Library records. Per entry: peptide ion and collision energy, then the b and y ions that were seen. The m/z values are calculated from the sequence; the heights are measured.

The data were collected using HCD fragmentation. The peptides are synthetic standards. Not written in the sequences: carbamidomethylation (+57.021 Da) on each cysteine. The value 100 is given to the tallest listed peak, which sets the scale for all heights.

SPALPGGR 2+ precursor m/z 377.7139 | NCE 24
185.092 13 b2
193.611 4 y4++
256.129 42 b3
289.162 2 y3
334.198 24 y7++
369.213 10 b4
386.215 100 y4
499.299 17 y5
570.336 30 y6
667.389 1 y7

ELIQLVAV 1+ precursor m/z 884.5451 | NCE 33
189.123 9 y2
243.134 88 b2
356.218 49 b3
484.277 100 b4
597.361 72 b5
696.429 17 b6

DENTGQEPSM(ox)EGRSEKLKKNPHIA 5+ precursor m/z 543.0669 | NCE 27
203.139 2 y2
245.077 9 b2
359.120 3 b3
460.167 7 b4
460.787 1 y8++
517.189 6 b5
524.835 2 y9++
536.306 2 y14+++
585.317 5 y15+++
614.328 7 y16+++
645.247 7 b6
646.679 100 y17+++
679.389 2 y6
689.693 15 y18+++
732.379 2 y19+++
751.387 8 y20+++
920.989 1 y16++

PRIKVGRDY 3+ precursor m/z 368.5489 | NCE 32
182.081 6 y1
248.174 29 b4++
254.161 61 b2
297.108 4 y2
297.708 25 b5++
305.153 5 y5++
367.245 11 b3
404.269 3 b7++
453.209 3 y3
461.783 6 b8++
495.340 43 b4
503.793 10 y8++
510.231 100 y4
609.299 46 y5
737.394 3 y6

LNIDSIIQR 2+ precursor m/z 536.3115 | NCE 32
175.119 10 y1
228.134 100 b2
303.178 11 y2
341.218 5 b3
416.262 24 y3
422.748 1 y7++
456.245 2 b4
529.346 13 y4
543.277 1 b5
616.378 61 y5
731.405 86 y6
844.489 61 y7
958.532 18 y8

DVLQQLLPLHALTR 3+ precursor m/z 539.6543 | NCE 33
175.119 4 y1
215.103 41 b2
276.167 2 y2
299.177 21 y5++
328.187 9 b3
355.719 4 y6++
389.251 6 y3
404.245 64 y7++
456.245 3 b4
460.288 19 y4
460.787 22 y8++
517.329 6 y9++
581.359 8 y10++
584.304 3 b5
597.347 22 y5
645.388 3 y11++
697.388 2 b6
701.930 6 y12++
710.431 7 y6
807.484 100 y7
920.568 20 y8
1033.652 10 y9
1161.710 5 y10

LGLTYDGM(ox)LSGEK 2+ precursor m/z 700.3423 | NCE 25
147.113 5 y1
171.113 15 b2
276.155 2 y2
284.197 30 b3
333.177 13 y3
385.245 32 b4
420.209 14 y4
508.224 10 y9++
533.293 8 y5
548.308 8 b5
558.747 27 y10++
615.290 33 y11++
643.800 10 y12++
663.335 11 b6
680.328 4 y6
737.350 39 y7
852.377 74 y8
867.392 2 b8
980.476 3 b9
1015.440 100 y9
1067.508 2 b10
1116.488 91 y10
1229.572 6 y11
1253.572 3 b12
1286.593 18 y12

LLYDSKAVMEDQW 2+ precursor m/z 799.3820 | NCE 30
205.097 69 y1
227.175 100 b2
333.156 18 y2
390.239 9 b3
448.183 7 y3
505.266 13 b4
547.253 7 y9++
577.225 4 y4
592.298 8 b5
633.308 7 b11++
708.266 11 y5
720.393 11 b6
791.430 38 b7
807.334 3 y6
890.498 49 b8
1006.466 5 y8
1021.539 19 b9
1093.498 13 y9
1150.581 12 b10
1208.525 12 y10
1265.608 24 b11
1371.589 30 y11
1393.667 15 b12
1484.673 3 y12

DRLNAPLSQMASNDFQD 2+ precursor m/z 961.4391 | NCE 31
134.045 5 y1
262.103 53 y2
272.135 12 b2
385.219 8 b3
409.172 14 y3
498.267 8 b9++
499.262 31 b4
563.787 8 b10++
570.299 100 b5
599.306 5 b11++
667.352 5 b6
725.274 7 y6
757.357 10 b14++
780.436 63 b7
796.311 5 y7
867.468 36 b8
995.527 61 b9
1126.567 52 b10
1197.604 55 b11
1284.636 20 b12
1352.579 5 y12
1398.679 10 b13
1513.706 19 b14